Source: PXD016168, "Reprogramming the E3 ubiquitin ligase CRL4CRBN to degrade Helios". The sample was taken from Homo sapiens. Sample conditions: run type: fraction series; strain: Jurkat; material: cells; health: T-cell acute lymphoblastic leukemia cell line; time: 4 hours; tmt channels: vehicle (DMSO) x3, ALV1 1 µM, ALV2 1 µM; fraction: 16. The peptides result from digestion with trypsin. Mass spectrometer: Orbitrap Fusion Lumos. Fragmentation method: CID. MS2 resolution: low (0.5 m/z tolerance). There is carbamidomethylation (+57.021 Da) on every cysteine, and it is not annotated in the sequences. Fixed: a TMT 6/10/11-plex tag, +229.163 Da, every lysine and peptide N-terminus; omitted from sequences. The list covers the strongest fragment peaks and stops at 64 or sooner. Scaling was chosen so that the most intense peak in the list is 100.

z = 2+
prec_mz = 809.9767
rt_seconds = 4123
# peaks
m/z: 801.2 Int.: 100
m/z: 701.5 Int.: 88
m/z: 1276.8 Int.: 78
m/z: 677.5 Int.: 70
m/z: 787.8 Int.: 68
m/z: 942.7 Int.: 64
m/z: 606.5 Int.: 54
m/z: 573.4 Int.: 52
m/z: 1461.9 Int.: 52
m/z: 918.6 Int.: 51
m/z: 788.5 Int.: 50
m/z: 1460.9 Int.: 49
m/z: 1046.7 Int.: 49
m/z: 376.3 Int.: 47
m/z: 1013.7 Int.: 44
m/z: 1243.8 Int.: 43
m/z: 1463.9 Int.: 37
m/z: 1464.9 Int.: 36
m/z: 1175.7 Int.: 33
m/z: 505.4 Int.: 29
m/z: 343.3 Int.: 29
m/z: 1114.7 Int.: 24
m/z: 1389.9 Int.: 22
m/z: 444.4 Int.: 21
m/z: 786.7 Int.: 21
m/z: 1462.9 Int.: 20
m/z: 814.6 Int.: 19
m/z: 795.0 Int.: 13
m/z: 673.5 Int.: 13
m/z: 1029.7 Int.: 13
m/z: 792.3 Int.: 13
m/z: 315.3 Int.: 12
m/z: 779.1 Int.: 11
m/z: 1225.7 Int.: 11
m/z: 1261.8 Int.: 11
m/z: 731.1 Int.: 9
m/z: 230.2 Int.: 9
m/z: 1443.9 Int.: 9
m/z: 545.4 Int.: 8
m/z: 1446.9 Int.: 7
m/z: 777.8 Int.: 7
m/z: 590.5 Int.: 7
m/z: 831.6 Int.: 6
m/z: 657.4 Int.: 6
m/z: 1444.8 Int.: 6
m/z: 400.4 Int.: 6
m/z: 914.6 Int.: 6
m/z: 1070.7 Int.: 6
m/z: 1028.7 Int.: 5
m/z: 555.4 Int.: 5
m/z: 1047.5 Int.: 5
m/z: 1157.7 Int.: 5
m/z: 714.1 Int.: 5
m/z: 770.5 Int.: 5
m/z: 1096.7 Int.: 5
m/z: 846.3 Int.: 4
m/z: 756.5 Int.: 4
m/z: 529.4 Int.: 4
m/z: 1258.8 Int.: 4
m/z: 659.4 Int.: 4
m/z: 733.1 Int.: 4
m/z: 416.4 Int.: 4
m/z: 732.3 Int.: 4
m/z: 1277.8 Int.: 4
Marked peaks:
801.2  p-H2O²⁺
701.5  b4
1276.8  y9
677.5  y4
942.7  b6
606.5  y3
573.4  b3
918.6  y6
788.5  y5-NH3
1046.7  y7
376.3  y1
1013.7  b7
1243.8  b9
1175.7  y8
505.4  y2
343.3  b1
1114.7  b8
444.4  b2
814.6  b5
673.5  a4
1029.7  y7-NH3
315.3  a1
1225.7  b9-H2O
545.4  a3
914.6  a6
1028.7  y7-H2O
555.4  b3-H2O
1047.5  y7 13C
1157.7  y8-H2O
1096.7  b8-H2O
1258.8  y9-H2O
659.4  y4-H2O
416.4  a2
1277.8  y9 13C
Peptide call: LTEQLQATEK (confidence 0.99)
Modifications: only the fixed ones | Error: +2.8 ppm | Share of listed intensity explained: 70% | Backbone bonds with an ion: 9 of 9 | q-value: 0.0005 | Protein match: Zinc finger C3H1 domain-containing protein (ZFC3H1, O60293) | Protein's organism: Homo sapiens | Stretches of unproven order: none